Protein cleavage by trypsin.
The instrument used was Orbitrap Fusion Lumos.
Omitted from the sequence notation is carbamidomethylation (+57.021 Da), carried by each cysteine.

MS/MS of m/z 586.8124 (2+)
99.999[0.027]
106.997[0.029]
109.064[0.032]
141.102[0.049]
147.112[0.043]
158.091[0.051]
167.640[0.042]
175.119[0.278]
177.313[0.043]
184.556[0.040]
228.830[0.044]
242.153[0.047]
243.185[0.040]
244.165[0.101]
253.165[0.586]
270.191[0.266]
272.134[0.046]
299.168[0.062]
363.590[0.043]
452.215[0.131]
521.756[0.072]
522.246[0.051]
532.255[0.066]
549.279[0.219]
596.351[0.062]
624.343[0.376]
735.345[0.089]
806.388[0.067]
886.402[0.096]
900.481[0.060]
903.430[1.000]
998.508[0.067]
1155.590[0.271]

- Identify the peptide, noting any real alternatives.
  {"LRPAGEPYNR": 0.99}

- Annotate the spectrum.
  y1-NH3 = 158.091, y1 = 175.119, b2-NH3 = 253.165, b2 = 270.191, y2-NH3 = 272.134, y8++ = 452.215, y9-NH3++ = 521.756, y4-NH3 = 532.255, y4 = 549.279, a6 = 596.351, b6 = 624.343, y6 = 735.345, y7 = 806.388, y8-NH3 = 886.402, y8 = 903.430, b9 = 998.508